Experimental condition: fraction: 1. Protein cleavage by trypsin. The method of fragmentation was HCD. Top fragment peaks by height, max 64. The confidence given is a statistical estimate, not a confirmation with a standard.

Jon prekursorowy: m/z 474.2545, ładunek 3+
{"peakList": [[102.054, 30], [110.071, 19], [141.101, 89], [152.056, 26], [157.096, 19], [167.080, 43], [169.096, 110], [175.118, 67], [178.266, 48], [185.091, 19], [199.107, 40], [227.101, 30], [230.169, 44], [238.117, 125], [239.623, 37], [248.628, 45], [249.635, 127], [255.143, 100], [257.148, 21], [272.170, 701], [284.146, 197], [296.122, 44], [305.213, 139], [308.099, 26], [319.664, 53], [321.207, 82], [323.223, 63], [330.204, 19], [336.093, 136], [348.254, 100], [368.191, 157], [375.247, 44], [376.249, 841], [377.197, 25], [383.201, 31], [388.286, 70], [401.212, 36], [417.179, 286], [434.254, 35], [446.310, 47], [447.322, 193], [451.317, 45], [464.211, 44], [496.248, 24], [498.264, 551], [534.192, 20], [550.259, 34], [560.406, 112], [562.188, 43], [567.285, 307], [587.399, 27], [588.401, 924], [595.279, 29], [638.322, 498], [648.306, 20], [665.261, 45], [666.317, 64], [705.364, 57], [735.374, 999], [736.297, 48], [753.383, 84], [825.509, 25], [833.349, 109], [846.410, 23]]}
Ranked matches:
#1 [TMTpro]-AVLPAS[Phospho]PEPR, probability 99%
Mods: a TMTpro tag on the N-terminus and phosphorylation on S6
Molecular formula: C54[13C]7H103N14[15N]2O20P
Monoisotopic mass: 1419.7448 Da
Explained intensity: 84%
Bonds covered: 8 of 9
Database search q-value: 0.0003
Residues the ladder does not order: V2-L3
Identified fragments: 175.118: y1 | 272.170: y2 | 401.212: y3 | 498.264: y4 | 249.635: y4++ | 665.261: y5 | 736.297: y6 | 833.349: y7 | 417.179: y7++ | 376.249: b1 | 588.401: b3 | 255.143: y2-NH3 | 383.201: y3-H2O | 567.285: y5-H3PO4 | 284.146: y5-H3PO4++ | 638.322: y6-H3PO4 | 319.664: y6-H3PO4++ | 735.374: y7-H3PO4 | 368.191: y7-H3PO4++ | 825.509: b6-H3PO4 | 348.254: a1 | 447.322: a2 | 560.406: a3 | 141.101: PA-CO internal | 169.096: PA internal | 199.107: PE-CO internal | 227.101: PE internal | 336.093: PAS[Phospho] internal | 562.188: PAS[Phospho]PE internal | 102.054: immonium E | 305.213: whole tag